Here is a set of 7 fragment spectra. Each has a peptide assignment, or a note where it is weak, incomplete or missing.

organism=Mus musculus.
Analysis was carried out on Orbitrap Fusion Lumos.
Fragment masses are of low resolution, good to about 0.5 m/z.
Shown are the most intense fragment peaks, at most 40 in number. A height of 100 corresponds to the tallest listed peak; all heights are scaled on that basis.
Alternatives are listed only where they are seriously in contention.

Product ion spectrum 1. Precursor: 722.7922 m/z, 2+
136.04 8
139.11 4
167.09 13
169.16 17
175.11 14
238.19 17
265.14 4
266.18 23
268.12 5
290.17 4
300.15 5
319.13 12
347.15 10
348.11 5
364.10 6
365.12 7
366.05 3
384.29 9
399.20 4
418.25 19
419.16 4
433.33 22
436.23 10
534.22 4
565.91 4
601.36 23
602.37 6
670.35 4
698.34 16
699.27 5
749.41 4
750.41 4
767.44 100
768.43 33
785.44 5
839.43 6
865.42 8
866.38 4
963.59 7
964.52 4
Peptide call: ESS[Phospho]PVPS[Phospho]PTLDR (probable); or ES[Phospho]SPVPS[Phospho]PTLDR (outside chance)
Monoisotopic mass: 1443.5684 Da
Matched intensity: 44%
Bond coverage: 4 of 11
Assigned peaks for the leading candidate: 767.44 y7-98; 601.36 y5; 433.33 y7^2; 175.11 y1; 384.29 y7-98^2 or b3; 865.42 y7; 963.59 y9-98; 602.37 y5 13C; 670.35 y6-98; 290.17 y2; 565.91 y10-98^2

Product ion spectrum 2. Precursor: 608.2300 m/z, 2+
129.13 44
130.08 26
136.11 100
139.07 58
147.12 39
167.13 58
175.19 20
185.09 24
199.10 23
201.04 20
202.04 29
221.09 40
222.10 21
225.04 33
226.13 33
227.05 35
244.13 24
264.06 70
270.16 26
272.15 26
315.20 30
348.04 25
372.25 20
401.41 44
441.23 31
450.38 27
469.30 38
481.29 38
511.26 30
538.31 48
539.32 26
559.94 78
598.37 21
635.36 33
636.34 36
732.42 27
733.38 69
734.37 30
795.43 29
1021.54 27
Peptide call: MSS[Phospho]PPPS[Phospho]PQK (favoured); or MS[Phospho]SPPPS[Phospho]PQK (outside chance)
Assigned peaks for the leading candidate: 733.38 y6; 538.31 y5-98; 129.13 y1-18; 147.12 y1; 636.34 y5; 635.36 y6-98; 441.23 y4-98; 734.37 y6 13C; 450.38 y8-98^2; 732.42 y7-98; 201.04 b2-18; 372.25 y3

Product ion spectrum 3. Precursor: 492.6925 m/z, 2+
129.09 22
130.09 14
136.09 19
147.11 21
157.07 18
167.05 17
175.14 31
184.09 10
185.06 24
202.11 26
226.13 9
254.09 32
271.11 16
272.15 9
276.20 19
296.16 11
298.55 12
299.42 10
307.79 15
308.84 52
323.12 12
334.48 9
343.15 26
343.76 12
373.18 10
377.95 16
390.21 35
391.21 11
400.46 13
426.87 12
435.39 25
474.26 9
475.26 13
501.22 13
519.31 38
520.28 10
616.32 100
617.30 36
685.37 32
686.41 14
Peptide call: SNS[Phospho]PENTR (secure)
Monoisotopic mass: 983.3710 Da
Matched intensity: 59%
Bond coverage: 6 of 7
Assigned peaks: 616.32 y5; 308.84 y5^2; 519.31 y4; 617.30 y5 13C; 390.21 y3; 685.37 y6-98; 175.14 y1; 202.11 b2; 185.06 b2-17; 276.20 y2; 157.07 y1-18; 271.11 b3-98; 686.41 y6-98 13C; 501.22 y4-18; 391.21 y3 13C; 184.09 b2-18; 373.18 y3-17; 520.28 y4 13C

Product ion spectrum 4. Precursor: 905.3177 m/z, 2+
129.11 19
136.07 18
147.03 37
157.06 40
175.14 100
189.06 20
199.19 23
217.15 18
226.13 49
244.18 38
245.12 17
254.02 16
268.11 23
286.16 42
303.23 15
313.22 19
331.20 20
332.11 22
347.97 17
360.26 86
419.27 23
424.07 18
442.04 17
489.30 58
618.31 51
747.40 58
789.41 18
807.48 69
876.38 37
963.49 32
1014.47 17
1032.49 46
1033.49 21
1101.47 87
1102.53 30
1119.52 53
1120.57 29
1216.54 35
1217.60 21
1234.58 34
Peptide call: SSSSEDSS[Phospho]SEEEEGQR (favoured); or SSSSEDSSS[Phospho]EEEEGQR (outside chance); or SSSSEDS[Phospho]SSEEEEGQR (outside chance)
Assigned peaks for the leading candidate: 175.14 y1 or b2; 360.26 y3; 747.40 y6; 489.30 y4; 1119.52 y10-98; 618.31 y5; 1032.49 y9-98; 286.16 y2-17; 157.06 b2-18 or y1-18; 244.18 b3-18; 147.03 a2; 876.38 y7; 1234.58 y11-98; 963.49 y8; 1120.57 y10-98 13C; 1033.49 y9-98 13C; 331.20 b4-18; 303.23 y2

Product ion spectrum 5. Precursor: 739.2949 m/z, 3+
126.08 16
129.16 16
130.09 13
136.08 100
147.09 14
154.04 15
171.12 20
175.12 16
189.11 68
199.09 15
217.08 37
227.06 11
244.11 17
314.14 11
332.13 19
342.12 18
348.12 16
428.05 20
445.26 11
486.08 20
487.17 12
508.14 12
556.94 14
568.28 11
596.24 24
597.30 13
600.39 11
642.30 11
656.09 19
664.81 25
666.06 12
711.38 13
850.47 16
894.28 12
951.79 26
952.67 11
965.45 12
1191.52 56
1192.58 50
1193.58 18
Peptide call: SEDTDLEHPEDSYLQDS[Phospho]R (secure)
Monoisotopic mass: 2214.8590 Da
Matched intensity: 57%
Bond coverage: 5 of 17
Assigned peaks: 136.08 imm(Y); 189.11 a2; 1191.52 y10-98; 1192.58 y10-98 13C; 217.08 b2; 664.81 y11-98^2; 332.13 b3; 342.12 y2; 244.11 y2-98; 850.47 y7-98; 175.12 y1; 199.09 b2-18; 556.94 y13^3; 965.45 y8-98; 314.14 b3-18; 600.39 y5-98

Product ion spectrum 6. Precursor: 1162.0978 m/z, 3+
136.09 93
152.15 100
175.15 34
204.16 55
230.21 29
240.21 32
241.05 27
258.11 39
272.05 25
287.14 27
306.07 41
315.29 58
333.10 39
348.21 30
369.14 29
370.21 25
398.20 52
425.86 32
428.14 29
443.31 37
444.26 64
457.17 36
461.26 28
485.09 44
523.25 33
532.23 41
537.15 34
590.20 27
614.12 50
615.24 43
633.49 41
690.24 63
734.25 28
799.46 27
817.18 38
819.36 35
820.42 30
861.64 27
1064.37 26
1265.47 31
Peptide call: no reliable match

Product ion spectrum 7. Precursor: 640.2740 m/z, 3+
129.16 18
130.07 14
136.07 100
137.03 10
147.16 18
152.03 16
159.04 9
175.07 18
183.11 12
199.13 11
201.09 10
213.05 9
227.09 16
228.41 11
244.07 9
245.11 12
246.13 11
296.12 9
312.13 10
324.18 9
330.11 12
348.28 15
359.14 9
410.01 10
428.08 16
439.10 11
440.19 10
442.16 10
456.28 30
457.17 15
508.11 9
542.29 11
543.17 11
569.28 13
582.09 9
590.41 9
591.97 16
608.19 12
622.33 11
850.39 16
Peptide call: unidentified